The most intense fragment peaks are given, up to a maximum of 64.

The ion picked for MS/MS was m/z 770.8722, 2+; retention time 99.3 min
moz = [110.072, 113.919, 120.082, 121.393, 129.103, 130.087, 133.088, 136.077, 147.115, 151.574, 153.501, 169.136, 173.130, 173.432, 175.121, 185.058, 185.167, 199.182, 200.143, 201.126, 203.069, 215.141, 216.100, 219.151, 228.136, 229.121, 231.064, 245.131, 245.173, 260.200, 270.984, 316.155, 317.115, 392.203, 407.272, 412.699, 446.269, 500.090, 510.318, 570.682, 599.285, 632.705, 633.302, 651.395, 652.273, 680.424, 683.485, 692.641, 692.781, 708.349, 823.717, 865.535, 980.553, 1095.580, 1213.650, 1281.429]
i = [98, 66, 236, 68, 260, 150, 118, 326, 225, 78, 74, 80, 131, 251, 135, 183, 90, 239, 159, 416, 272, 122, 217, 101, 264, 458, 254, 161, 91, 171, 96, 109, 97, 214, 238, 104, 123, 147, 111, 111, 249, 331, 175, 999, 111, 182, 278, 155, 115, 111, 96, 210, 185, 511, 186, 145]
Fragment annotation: 120.08 immonium F, 129.10 y_1-H2O+, 130.09 y_1-NH3+, 147.12 y_1+, 203.07 a_2+, 231.06 b_2+, 260.20 y_2+, 392.20 internal-PFF, 407.27 y_3+, 651.40 y_5+, 865.54 y_7+, 980.55 y_8+, 1095.58 y_9+
Matches: {"DDSQDDTLPFFLK": "99%"}
Monoisotopic mass: 1539.7093 Da
Precursor mass error: +13.3 ppm
Backbone bonds with an ion: 8 of 12
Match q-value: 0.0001
Residues whose order the peaks leave open: S3-Q4, T7-L8, P9-F10

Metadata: For digestion, trypsin was used. Instrument and fragmentation method: Orbitrap Fusion, HCD.